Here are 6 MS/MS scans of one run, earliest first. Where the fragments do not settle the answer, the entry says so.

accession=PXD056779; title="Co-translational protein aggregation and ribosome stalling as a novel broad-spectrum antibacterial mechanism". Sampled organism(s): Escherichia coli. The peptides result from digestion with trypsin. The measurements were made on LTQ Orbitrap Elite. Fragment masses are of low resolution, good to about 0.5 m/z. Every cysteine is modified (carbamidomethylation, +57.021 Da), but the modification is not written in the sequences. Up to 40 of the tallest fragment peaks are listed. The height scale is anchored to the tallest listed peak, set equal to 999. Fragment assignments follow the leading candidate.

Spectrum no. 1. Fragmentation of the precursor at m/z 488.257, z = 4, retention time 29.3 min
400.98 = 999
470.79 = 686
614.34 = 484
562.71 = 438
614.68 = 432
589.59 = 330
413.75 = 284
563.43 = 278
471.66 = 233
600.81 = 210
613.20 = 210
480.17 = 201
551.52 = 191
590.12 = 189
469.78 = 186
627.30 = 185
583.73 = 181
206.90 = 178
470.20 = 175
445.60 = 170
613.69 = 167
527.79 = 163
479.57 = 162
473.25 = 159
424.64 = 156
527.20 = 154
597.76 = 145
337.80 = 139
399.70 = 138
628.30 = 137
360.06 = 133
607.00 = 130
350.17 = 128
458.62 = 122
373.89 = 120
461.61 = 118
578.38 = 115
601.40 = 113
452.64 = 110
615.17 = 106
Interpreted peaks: 469.78: y9^2, 562.71: y11^2 +AN(deam), 627.30: y12^2 +E, 589.59: y16^3, 413.75: b7^2
Peptide: IANRELEAN(deam)GKVGATYSR (prob. 0.90)

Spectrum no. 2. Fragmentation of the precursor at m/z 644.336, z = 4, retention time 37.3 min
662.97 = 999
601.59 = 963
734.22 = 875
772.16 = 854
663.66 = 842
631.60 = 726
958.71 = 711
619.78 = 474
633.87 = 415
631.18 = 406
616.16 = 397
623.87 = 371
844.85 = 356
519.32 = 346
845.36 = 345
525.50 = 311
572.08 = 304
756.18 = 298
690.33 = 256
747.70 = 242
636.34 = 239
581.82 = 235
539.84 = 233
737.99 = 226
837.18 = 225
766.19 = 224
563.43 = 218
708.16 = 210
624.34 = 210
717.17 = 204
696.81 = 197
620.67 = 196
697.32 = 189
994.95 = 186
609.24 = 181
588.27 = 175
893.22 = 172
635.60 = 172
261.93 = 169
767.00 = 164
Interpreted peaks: 525.50: y15^3, 844.85: y16^2 +N(deam), 958.71: y18^2 +LN, 734.22: y21^3 +NVA, 588.27: b5, 261.93: b2 or y2
Peptide: NM(ox)INVALNN(deam)GTLQHPVKGVHTGSR (prob. 0.60); NM(ox)INVALN(deam)NGTLQHPVKGVHTGSR (prob. 0.05)

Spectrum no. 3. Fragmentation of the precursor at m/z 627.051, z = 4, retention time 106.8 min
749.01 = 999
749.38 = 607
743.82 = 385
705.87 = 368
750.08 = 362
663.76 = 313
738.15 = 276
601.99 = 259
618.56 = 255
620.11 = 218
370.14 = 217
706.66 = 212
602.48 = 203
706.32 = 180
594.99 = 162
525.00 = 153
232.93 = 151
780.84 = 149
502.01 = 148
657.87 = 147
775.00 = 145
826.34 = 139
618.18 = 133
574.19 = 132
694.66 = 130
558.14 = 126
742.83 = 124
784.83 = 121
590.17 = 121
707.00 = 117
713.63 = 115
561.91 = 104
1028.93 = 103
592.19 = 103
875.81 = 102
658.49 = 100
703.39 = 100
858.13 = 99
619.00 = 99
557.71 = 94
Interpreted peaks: nothing assigned
Peptide: unknown

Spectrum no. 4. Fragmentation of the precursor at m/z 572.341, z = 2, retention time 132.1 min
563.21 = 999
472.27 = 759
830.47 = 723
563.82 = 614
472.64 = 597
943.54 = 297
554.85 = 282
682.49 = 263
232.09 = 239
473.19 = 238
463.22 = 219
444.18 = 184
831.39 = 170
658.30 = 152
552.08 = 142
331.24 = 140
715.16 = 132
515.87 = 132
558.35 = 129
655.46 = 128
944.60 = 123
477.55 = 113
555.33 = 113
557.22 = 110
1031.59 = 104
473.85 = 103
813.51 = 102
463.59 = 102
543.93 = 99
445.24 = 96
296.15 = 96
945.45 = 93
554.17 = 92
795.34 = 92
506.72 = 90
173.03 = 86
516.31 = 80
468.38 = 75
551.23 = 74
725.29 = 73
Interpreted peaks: 232.09: y2 +GR, 331.24: y3 +V, 444.18: y4 +I, 557.22: y5 +I, 658.30: y6 +T, 715.16: y7 +G, 830.47: y8 +N(deam), 943.54: y9 +L, 472.27: y9^2, 515.87: y10^2 +S, 813.51: b8, 296.15: b3-H2O, 468.38: b5-H2O, 795.34: b8-H2O, 173.03: a2, 563.21: precursor-H2O^2, 831.39: y8+i, 944.60: y9+i
Peptide: LSLN(deam)GTIIVGR (prob. 0.90)

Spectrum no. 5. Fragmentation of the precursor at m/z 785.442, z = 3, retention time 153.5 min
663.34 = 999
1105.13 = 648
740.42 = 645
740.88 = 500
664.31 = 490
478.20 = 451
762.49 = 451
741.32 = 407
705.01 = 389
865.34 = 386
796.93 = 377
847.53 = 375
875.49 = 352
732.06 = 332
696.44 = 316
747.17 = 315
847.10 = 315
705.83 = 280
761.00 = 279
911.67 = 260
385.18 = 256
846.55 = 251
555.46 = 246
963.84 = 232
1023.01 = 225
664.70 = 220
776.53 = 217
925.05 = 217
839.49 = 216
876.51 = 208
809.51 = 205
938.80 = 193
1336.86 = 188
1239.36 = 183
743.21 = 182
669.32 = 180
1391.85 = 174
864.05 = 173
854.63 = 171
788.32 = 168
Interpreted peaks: 478.20: y4, 663.34: y6 +GQ, 762.49: y7 +V, 875.49: y8 +I, 865.34: y17^2, 669.32: b13^2, 705.01: b14^2 +A, 740.42: b15^2 +A, 796.93: b16^2 +I, 846.55: b17^2 +V, 938.80: b19^2 +GQ, 1023.01: b21^2 +PA, 839.49: a8, 788.32: b16-H2O^2 or b16-NH3^2, 664.31: y6+i, 876.51: y8+i
Peptide: AVQDVILKN(deam)GALNAAIVGQPAYK (prob. 0.65); AVQDVILKNGALN(deam)AAIVGQPAYK (prob. 0.20)

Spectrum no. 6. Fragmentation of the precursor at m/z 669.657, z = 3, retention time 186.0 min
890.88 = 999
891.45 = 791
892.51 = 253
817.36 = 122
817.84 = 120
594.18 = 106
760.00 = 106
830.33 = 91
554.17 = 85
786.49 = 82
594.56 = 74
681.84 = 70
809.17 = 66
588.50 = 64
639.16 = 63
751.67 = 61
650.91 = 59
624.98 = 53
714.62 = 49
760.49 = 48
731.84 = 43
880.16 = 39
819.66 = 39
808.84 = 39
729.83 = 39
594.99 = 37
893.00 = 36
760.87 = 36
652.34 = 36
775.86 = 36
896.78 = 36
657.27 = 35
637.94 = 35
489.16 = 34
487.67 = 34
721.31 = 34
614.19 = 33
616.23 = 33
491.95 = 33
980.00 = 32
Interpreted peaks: 624.98: y10^2, 681.84: y11^2 +N, 760.00: y13^2 +GV, 817.36: y14^2 +D, 890.88: y15^2 +F
Peptide: IIFDGVNSAFHLWCN(deam)GR (prob. 0.60); IIFDGVN(deam)SAFHLWCNGR (prob. 0.25)